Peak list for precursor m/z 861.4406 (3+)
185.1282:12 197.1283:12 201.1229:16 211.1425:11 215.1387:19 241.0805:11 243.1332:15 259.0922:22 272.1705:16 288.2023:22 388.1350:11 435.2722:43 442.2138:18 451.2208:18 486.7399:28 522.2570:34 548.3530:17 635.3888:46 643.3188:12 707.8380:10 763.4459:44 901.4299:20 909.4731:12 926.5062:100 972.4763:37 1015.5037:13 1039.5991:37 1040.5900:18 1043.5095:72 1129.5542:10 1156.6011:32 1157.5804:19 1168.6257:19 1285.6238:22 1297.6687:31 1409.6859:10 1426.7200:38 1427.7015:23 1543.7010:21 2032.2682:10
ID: SRLGDAETAAAIEEEIYQSLFLR
Estimated confidence: 99%
Elemental formula: C113H180N30O39
Theoretical neutral mass: 2581.3024 Da
Share of listed intensity explained: 87%
Bond coverage: 13 of 22
Protein: MPN domain-containing protein (MPND, Q8N594)
Location: 318-340
Protein's organism: Homo sapiens
Measured neutral mass: 2581.300 Da
Peak identities:
185.13	internal-AI
201.12	internal-SL
215.14	internal-IE-CO
241.08	internal-EE-H2O
243.13	internal-IE
259.09	internal-EE
288.20	y2+
388.14	internal-EEE
435.27	y3+
442.21	b9-H2O++
451.22	b9++
486.74	b10++
522.26	b11++
548.35	y4+
635.39	y5+
643.32	b13++
707.84	b14++
763.45	y6+
901.43	b9+
909.47	y7-NH3+
926.51	y7+
972.48	b10+
1039.60	y8+
1043.51	b11+
1156.60	b12+
1168.63	y9+
1285.62	b13+
1297.67	y10+
1409.69	y11-NH3+
1426.72	y11+
1543.70	b15+

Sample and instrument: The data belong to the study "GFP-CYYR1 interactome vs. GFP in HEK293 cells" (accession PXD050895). Organism of origin: Homo sapiens. Conditions of this sample: strain: HEK293; material: cell lysate; extract: GFP-Trap affinity pull-down. Proteins were subjected to digestion with trypsin. Instrument: Q Exactive HF-X; fragmentation: HCD.